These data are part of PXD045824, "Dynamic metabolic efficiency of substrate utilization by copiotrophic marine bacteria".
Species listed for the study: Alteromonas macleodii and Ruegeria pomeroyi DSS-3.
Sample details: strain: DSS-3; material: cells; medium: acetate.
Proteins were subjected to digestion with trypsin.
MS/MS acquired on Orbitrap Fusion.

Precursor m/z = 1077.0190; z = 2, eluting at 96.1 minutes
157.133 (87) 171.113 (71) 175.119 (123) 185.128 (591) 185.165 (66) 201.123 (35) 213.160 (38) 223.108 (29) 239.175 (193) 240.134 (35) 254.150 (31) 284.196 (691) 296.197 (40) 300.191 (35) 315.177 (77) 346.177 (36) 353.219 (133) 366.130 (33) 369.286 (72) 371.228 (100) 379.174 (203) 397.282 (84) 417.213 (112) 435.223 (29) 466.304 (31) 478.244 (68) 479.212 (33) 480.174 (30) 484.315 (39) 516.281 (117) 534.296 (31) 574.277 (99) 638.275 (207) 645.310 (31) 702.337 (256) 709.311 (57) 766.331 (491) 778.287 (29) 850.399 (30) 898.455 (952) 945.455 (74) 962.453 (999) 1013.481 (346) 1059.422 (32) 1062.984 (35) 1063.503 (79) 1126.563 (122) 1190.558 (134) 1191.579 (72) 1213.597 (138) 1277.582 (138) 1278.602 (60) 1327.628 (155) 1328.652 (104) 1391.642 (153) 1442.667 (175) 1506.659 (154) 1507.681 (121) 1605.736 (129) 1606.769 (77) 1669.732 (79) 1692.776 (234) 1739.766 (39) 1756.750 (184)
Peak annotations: 175.12 -> y(1); 379.17 -> y(3); 478.24 -> y(4); 638.28 -> y(5); 709.31 -> y(6); 766.33 -> y(7); 962.45 -> y(9); 1190.56 -> y(11); 1277.58 -> y(12); 1391.64 -> y(13); 1506.66 -> y(14); 1669.73 -> y(15); 1756.75 -> y(16); 185.13 -> b(2); 284.20 -> b(3); 397.28 -> b(4); 484.32 -> b(5); 1191.58 -> b(11); 315.18 -> y(3)-CH4SO; 574.28 -> y(5)-CH4SO; 645.31 -> y(6)-CH4SO; 702.34 -> y(7)-CH4SO; 898.46 -> y(9)-CH4SO; 1013.48 -> y(10)-CH4SO; 1126.56 -> y(11)-CH4SO; 1213.60 -> y(12)-CH4SO; 1442.67 -> y(14)-CH4SO; 1605.74 -> y(15)-CH4SO; 466.30 -> b(5)-H2O; 945.46 -> b(9)-H2O; 157.13 -> a(2); 369.29 -> a(4); 171.11 -> int AV; 185.17 -> int VI-CO; 201.12 -> int IS; 213.16 -> int VI; 254.15 -> int PVG; 300.19 -> int VIS; 366.13 -> int SYD; 371.23 -> int AVIS; 479.21 -> int ISYD; 480.17 -> int SYDN
Potential peptides:
1) IAVISYDNSIDPVGAC[+57.0215]VGM[+15.9949]R - 99%
Modifications: carbamidomethylation on C16 and oxidation on M19
Elemental formula: C91H149N25O31S2
Precursor mass error: -2.7 ppm
Share of listed intensity explained: 81%
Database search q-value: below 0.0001
Species: Ruegeria pomeroyi
Neutral mass: 2152.023 Da